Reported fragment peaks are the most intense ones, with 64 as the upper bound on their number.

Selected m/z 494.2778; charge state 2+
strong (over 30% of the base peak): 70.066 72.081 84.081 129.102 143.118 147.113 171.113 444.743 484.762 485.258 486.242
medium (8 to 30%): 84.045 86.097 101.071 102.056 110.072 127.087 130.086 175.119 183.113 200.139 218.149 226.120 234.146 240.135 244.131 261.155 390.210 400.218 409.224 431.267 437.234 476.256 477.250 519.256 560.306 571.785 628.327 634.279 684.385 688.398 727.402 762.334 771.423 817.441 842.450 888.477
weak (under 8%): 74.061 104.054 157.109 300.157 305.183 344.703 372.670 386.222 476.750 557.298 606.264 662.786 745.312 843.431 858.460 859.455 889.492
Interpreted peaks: y1 at 147.113 | y2 at 261.155 | y5 at 560.306 | y6 at 688.398 | y6^2 at 344.703 | y7 at 817.441 | y7^2 at 409.224 | y8 at 888.477 | y8^2 at 444.743 | b2 at 171.113 | b3 at 300.157 | b5 at 557.298 | b6 at 628.327 | b7 at 727.402 | y1-18 at 129.102 | y1-17 at 130.086 | y2-17 at 244.131 | y7-18^2 at 400.218 | a2 at 143.118 | V immonium at 72.081 | E-18 immonium at 84.045 | K-17 immonium at 84.081 | E immonium at 102.056
Candidate sequences: {"VAEKEAVNK": "firm"}
Formula: C42H74N12O15
Theoretical neutral mass: 986.5397 Da
Precursor error: +1.4 ppm
Source protein: Breakpoint cluster region protein (BCR, P11274)
Taxon: Homo sapiens
Measured neutral mass: 986.541 Da
Order not shown by the fragments: none

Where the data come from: organism=Homo sapiens. Sample details: material: glioblastoma cell line cells. Ions fragmented via HCD.